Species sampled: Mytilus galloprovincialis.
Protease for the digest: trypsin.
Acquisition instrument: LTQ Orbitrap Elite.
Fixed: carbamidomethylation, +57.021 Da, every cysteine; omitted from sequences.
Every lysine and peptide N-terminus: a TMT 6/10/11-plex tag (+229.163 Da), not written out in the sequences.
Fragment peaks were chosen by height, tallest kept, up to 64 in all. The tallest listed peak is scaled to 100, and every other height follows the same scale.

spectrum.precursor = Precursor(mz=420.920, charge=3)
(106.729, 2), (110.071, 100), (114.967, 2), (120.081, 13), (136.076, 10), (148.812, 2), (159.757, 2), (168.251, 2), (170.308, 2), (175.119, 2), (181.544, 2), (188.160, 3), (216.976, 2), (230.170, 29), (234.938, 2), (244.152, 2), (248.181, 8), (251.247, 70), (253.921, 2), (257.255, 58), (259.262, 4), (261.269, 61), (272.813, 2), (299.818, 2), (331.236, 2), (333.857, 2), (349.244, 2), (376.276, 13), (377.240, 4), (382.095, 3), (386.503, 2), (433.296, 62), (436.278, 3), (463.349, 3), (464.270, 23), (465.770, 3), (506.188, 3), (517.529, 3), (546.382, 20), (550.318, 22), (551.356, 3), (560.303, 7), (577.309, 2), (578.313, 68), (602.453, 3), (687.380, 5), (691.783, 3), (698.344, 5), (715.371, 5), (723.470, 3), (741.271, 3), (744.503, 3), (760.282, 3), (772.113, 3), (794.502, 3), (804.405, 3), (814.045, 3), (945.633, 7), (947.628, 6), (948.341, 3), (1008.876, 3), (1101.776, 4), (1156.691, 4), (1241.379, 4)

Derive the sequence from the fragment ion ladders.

With a charge of 3+, the precursor at m/z 420.920 amounts to 1259.738 Da as a neutral molecule.

y series, C-terminal end first, starting from the mass of water plus a proton (19.018):
y1 376.276: +357.258 = K(+229.16)
y2 433.296: +57.020 = G
y3 546.382: +113.086 = L/I
From the end of the y ladder to the whole peptide (MH+): 714.36 = an unread stretch

In the b series, reading runs from the N-terminus and begins at a proton (1.007):
b1 377.240: +376.233 = F with the terminal +229.16
b2 464.270: +87.030 = S
b3 578.313: +114.043 = N
b4 715.371: +137.058 = H
Subtract the last b ion from the whole peptide (MH+, less water): 527.36 = an unread stretch

The peptide assignment is FSNHLGK, for which the calculated mass is 1259.739 Da. Telling L from I takes more than these masses.

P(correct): 0.98
Peak identities:
110.071  immonium H
120.081  immonium F
230.170  intact tag
349.244  a1
376.276  y1
377.240  b1
433.296  y2
436.278  a2
464.270  b2
546.382  y3
550.318  a3
560.303  b3-H2O
578.313  b3
687.380  a4
698.344  b4-NH3
715.371  b4